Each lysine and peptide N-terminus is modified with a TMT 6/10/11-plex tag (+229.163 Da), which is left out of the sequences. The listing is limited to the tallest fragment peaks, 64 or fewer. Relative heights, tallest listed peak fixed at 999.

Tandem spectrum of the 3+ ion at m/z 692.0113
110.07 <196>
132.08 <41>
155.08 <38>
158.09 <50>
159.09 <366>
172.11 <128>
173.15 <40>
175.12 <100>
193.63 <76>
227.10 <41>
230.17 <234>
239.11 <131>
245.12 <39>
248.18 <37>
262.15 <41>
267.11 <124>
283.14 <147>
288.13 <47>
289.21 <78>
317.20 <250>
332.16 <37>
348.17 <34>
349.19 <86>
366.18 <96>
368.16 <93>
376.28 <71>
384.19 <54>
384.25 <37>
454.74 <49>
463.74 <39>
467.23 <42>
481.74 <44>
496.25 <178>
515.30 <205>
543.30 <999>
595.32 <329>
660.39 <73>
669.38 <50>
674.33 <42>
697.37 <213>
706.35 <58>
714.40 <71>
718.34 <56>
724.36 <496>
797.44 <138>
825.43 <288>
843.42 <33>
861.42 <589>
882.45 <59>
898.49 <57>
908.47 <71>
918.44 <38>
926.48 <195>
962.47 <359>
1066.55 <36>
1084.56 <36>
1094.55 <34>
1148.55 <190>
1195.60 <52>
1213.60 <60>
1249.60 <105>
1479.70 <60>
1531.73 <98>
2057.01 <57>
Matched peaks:
- 175.12: y1 +R
- 262.15: y2 +S
- 349.19: y3 +S
- 496.25: y4 +F
- 595.32: y5 +V
- 724.36: y6 +E
- 861.42: y7 +H
- 962.47: y8 +T
- 481.74: y8(2+)
- 1148.55: y9 +W
- 1249.60: y10 +T
- 1531.73: y13 +PGQ
- 317.20: b1 +S
- 543.30: b3 +PE
- 697.37: b5 +PG
- 825.43: b6 +Q
- 926.48: b7 +T
- 1213.60: b9 +WT
- 1479.70: b11 +HE
- 158.09: y1-NH3
- 245.12: y2-NH3
- 332.16: y3-NH3
- 706.35: y6-H2O
- 843.42: y7-H2O
- 908.47: b7-H2O
- 1094.55: b8-H2O
- 1195.60: b9-H2O
- 289.21: a1
- 515.30: a3
- 669.38: a5
- 797.44: a6
- 898.49: a7
- 155.08: PG internal
- 227.10: PE internal
- 239.11: TH internal
- 267.11: HE internal
- 283.14: PGQ internal
- 288.13: TW internal
- 348.17: HEV-H2O internal
- 366.18: HEV internal
- 368.16: THE internal
- 384.19: PGQT internal
- 467.23: THEV internal
- 110.07: imm H
- 159.09: imm W
- 230.17: whole tag
Suggested sequence: SPEPGQTWTHEVFSSR
Probability correct: 99%
Mods: only the fixed ones; Bonds covered: 13 of 15; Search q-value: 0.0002; Protein match: AHNAK nucleoprotein (AHNAK, A0A8C0MJ24); Protein positions: 94-109

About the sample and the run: Organism: Canis lupus familiaris. Sample details: strain: MDCK-II. Digestion protease: trypsin. Instrument of acquisition: Orbitrap Fusion Lumos.